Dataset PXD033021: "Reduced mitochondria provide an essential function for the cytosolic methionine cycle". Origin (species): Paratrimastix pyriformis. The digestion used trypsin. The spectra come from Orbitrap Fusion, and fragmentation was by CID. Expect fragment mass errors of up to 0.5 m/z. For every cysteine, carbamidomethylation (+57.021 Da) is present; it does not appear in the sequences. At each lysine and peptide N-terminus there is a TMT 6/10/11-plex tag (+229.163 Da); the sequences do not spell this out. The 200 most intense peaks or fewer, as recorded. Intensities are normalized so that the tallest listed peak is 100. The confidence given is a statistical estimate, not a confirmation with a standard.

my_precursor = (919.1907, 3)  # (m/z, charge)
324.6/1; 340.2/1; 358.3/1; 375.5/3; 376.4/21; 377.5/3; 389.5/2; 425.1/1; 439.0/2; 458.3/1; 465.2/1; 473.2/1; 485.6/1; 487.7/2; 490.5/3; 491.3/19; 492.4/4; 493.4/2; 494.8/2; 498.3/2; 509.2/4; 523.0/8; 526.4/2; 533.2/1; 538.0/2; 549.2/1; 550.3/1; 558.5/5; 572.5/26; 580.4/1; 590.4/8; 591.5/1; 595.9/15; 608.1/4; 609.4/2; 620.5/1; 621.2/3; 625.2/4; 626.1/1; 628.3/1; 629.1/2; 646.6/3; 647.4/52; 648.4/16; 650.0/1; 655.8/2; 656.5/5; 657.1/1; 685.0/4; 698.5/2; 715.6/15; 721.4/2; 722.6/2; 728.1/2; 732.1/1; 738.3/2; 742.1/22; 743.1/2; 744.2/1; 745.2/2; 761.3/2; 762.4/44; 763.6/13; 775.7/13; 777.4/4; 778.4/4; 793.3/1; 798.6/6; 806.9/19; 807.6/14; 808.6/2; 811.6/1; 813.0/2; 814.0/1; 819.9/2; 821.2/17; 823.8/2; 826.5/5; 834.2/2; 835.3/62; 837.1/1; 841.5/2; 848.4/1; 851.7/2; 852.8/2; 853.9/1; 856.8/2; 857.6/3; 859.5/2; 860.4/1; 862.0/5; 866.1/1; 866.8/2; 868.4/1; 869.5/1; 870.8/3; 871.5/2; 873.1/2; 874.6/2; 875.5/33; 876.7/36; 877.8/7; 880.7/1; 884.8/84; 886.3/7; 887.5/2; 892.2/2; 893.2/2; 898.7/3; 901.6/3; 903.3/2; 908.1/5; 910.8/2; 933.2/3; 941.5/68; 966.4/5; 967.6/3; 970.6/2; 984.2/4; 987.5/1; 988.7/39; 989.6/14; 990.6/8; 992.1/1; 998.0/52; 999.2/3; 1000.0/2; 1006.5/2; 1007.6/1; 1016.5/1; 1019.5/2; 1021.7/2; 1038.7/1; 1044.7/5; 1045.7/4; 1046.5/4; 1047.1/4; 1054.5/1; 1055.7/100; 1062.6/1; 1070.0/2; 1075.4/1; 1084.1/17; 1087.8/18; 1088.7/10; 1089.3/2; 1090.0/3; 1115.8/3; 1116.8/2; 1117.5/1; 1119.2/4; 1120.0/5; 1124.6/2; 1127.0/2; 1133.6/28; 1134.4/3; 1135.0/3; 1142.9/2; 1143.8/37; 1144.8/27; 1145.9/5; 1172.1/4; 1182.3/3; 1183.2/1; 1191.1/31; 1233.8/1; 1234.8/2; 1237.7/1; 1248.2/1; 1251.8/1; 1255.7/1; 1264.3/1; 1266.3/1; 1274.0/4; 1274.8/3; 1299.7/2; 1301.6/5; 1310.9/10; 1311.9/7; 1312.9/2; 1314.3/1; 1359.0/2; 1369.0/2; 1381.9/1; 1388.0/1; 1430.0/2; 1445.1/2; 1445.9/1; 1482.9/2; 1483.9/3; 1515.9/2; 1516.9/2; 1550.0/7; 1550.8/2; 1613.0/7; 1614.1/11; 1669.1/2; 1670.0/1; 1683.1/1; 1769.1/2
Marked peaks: 376.4 = y(1) +K, 491.3 = y(2) +D, 590.4 = y(3) +V, 647.4 = y(4) +G, 762.4 = y(5) +D, 875.5 = y(6) +L, 988.7 = y(7) +L, 1087.8 = y(8) +V, 1613.0 = y(13), 806.9 = y(13) 2+, 856.8 = y(14) 2+ +V, 876.7 = b(5), 1044.7 = b(7) +PA, 523.0 = b(7) 2+, 1143.8 = b(8) +V, 656.5 = b(10) 2+ +PA, 685.0 = b(11) 2+ +G, 1482.9 = b(12) +N, 742.1 = b(12) 2+, 835.3 = b(13) 2+ +W, 884.8 = b(14) 2+ +V, 941.5 = b(15) 2+ +L, 998.0 = b(16) 2+ +L, 1133.6 = b(19) 2+ +DGV, 1191.1 = b(20) 2+ +D, 857.6 = y(6)-H2O, 572.5 = b(8) 2+ or y(3)-H2O, 377.5 = y(1) isotope, 492.4 = y(2) isotope, 591.5 = y(3) isotope, 763.6 = y(5) isotope, 877.8 = b(5) isotope, 989.6 = y(7) isotope, 1088.7 = y(8) isotope, 1144.8 = b(8) isotope, 1483.9 = b(12) isotope
First choice: YRVEVPAVPAGNWVLLDGVDK - near certain, 99%
Elemental formula: C122[13C]8H205N29[15N]2O34
Precursor mass error: +1.0 ppm
Intensity explained: 59%
Backbone bonds with an ion: 14 of 20
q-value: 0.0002
Taxon: Paratrimastix pyriformis
Measured neutral mass: 2754.550 Da
Residues the ladder does not order: Y1-V5, P6-A7, P9-A10